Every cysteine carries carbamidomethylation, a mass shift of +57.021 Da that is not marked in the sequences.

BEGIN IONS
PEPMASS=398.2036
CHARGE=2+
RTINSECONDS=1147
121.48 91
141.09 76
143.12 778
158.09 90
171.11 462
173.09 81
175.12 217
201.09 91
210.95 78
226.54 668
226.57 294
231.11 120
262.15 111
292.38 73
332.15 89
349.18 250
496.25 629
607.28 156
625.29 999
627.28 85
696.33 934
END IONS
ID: VAEFSSR, probability 0.99
Precursor mass error: +0.5 ppm
Share of listed intensity explained: 75%
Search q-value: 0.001
Protein: Peptidase S8 (CBS1_04230, A0ABX5QSD6)
Protein positions: 355-361
Precursor neutral mass: 794.393 Da
Assigned peaks:
143.12 → a2
158.09 → y1-NH3
171.11 → b2
173.09 → int. AE-CO
175.12 → y1
201.09 → int. AE
262.15 → y2
349.18 → y3
496.25 → y4
607.28 → y5-H2O
625.29 → y5
696.33 → y6

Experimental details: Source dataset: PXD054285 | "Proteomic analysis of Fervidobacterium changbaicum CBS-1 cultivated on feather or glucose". Sample from Fervidobacterium changbaicum. The sample: strain: CBS-1; genome: CP026721. Digestion: trypsin. MS instrument: Orbitrap Exploris 480.